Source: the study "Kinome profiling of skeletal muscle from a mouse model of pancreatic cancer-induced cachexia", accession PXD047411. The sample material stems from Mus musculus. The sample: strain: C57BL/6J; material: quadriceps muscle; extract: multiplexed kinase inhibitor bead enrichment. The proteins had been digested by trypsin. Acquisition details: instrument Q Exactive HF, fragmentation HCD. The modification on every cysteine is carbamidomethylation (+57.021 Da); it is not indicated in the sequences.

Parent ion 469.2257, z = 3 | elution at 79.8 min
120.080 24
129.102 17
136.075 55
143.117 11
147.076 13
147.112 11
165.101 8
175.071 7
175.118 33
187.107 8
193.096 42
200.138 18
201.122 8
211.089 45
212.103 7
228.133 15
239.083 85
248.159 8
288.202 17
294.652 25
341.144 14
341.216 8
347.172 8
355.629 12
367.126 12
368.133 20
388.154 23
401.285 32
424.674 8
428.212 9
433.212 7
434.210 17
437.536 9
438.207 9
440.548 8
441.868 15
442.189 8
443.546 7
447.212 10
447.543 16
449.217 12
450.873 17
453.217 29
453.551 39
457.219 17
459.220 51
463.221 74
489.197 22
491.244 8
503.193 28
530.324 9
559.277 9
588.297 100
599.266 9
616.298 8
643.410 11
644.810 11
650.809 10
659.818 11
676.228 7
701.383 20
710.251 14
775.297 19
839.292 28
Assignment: no reliable match
Precursor neutral mass: 1404.655 Da